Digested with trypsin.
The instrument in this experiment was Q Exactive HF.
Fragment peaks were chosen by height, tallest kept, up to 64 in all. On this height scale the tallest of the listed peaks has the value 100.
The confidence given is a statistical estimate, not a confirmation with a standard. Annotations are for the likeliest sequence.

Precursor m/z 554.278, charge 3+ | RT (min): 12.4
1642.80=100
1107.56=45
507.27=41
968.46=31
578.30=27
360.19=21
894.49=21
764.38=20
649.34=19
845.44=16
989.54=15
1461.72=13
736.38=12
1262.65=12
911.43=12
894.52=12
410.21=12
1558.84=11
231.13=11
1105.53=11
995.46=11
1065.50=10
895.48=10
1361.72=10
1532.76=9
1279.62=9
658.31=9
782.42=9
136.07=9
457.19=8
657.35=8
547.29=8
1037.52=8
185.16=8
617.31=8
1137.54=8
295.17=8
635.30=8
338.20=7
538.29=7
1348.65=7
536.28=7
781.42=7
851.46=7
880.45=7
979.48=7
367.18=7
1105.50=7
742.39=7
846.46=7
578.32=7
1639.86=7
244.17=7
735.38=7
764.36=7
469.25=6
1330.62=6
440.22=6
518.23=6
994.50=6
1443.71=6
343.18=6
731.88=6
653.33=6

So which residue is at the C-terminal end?
Arginine (R)

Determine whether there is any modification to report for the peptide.
No modification to report.

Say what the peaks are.
360.19 is y4 | 507.27 is y5 +F | 578.30 is y6 +A | 649.34 is y7 +A | 764.36 is y8 +D | 911.43 is y9 +F | 968.46 is y10 +G | 1105.53 is y11 +H | 617.31 is y12²⁺ +K | 1348.65 is y13 +D | 1461.72 is y14 +L | 1532.76 is y15 +A | 343.18 is y4-NH3 | 1330.62 is y13-H2O | 1443.71 is y14-H2O | 295.17 is b3-H2O | 410.21 is b4-H2O | 538.29 is b5-H2O | 367.18 is b7-NH3²⁺ | 995.46 is b9-NH3 | 1065.50 is b10-H2O | 1137.54 is b11-NH3

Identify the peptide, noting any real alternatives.
QALDKHGFDAAFGGAR [99%]

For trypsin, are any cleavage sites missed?
The chain stayed uncut after K5, which makes 1.